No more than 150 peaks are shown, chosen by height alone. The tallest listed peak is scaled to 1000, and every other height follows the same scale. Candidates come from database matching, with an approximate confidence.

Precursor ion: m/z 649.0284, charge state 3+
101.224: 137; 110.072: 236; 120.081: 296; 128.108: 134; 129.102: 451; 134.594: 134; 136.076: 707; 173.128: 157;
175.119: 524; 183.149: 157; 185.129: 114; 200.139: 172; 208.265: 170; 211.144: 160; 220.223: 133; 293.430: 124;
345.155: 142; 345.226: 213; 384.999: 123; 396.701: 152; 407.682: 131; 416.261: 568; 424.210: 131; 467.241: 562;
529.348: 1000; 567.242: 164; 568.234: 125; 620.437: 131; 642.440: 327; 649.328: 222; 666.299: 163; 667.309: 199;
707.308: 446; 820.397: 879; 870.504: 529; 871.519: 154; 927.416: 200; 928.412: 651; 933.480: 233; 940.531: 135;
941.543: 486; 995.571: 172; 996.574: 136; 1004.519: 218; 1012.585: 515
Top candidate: TRNTM[Oxidation]SLLAANNLLAGLR
Match confidence: 99%
Mods: oxidation on M5
Error: +3.0 ppm
Share of listed intensity explained: 55%
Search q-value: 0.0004
Protein: Glyoxylate reductase/hydroxypyruvate reductase (GRHPR, Q9UBQ7)
Protein's organism: Homo sapiens
Measured neutral mass: 1944.063 Da
Stretches of unproven order: T1-S6, G16-L17
Ions assigned: y1 (175.119) | int(LA) (185.129) | b6-H2O^2 (345.155) | y3 (345.226) | y4 (416.261) | b8^2 (467.241) | y5 (529.348) | y6 (642.440) | b6 (707.308) | b7 (820.397) | y8 (870.504) | b8 (933.480) | y9 (941.543) | y10-NH3 (995.571) | y10-NH3 13C (996.574) | b9 (1004.519) | y10 (1012.585)

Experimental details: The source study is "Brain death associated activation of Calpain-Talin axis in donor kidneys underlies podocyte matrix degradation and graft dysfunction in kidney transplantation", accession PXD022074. Source organism: Homo sapiens. Experimental condition: run type: fraction series; material: kidney cortex biopsy, pooled; fraction: gel slice 16. Enzymatic digestion was performed using trypsin. The experiment used Q Exactive HF as its mass spectrometer.